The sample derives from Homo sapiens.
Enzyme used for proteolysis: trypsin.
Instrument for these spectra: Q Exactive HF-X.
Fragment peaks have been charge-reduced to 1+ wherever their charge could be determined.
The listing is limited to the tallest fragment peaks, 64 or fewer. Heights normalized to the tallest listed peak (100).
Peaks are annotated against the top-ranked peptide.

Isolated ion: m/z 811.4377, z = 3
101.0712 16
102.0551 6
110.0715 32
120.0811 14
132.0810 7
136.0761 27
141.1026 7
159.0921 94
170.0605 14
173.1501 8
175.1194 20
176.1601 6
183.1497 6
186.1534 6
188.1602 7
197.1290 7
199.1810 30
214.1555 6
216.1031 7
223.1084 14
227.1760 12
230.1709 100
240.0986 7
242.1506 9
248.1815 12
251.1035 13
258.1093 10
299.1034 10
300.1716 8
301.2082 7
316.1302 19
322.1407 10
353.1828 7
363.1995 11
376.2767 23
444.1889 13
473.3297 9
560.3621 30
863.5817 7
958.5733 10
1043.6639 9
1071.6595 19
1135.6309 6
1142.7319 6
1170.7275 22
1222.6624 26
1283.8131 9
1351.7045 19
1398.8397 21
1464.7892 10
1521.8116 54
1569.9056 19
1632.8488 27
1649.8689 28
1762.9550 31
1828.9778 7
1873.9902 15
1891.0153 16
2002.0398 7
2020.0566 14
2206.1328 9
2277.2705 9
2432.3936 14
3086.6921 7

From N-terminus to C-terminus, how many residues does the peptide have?
A total of 19 residues.

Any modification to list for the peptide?
Reportable modification: yes; a TMT 6/10/11-plex tag on K13.

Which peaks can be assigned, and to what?
101.0712 imm Q, 102.0551 imm E, 159.0921 imm W, 175.1194 y1, 199.1810 a2, 214.1555 int(QL-CO), 227.1760 b2, 230.1709 tag ion, 240.0986 int(EQ-H2O), 242.1506 int(QL), 258.1093 int(EQ), 300.1716 int(LW), 316.1302 int(WE), 363.1995 y3, 444.1889 int(WEQ), 1135.6309 y8, 1222.6624 y9, 1351.7045 y10, 1464.7892 y11, 1521.8116 y12, 1632.8488 y13-NH3, 1649.8689 y13, 1762.9550 y14, 1873.9902 y15-NH3, 1891.0153 y15, 2002.0398 y16-H2O, 2020.0566 y16, 2206.1328 y17

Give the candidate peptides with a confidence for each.
LLWEQLQGLESSK[TMT6plex]QAETSR (secure)

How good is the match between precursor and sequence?
theoretical_mz=811.4376; error=+0.1 ppm.